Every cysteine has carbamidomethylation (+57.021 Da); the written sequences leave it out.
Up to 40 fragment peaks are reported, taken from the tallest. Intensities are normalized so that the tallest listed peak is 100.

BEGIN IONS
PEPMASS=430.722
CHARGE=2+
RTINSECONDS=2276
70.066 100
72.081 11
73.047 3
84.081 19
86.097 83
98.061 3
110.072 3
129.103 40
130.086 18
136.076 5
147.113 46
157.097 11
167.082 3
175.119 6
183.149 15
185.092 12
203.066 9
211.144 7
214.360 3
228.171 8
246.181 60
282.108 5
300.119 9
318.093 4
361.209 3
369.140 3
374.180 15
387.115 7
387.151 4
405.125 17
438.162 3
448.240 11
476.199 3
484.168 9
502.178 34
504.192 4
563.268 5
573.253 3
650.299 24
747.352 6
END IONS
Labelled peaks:
y1	147.113
y2	246.181
y3	361.209
y4	448.240
y5	563.268
y6	650.299
y7	747.352
y7++	374.180
b2	211.144
y1-H2O	129.103
y1-NH3	130.086
y2-H2O	228.171
a2	183.149
internal PS-CO	157.097
internal PS-H2O	167.082
internal PS	185.092
internal SD	203.066
internal PSD-H2O	282.108
internal PSD	300.119
internal DSD	318.093
internal PSDS	387.151
internal SDSD	405.125
internal PSDSD	502.178
imm(P)	70.066
imm(V)	72.081
imm(K-NH3)	84.081
imm(L/I)	86.097
Best match: LPSDSDVK
P(correct): 99%
Calculated monoisotopic mass: 859.4287 Da
Share of listed intensity explained: 92%
Cleavages seen: 7 of 7

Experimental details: Sample: Staphylococcus aureus. Sample details: strain: SA191REV (sequence type 239); material: cells; medium: LB. Proteins were subjected to digestion with trypsin. Measurements were performed with Q Exactive HF as the instrument.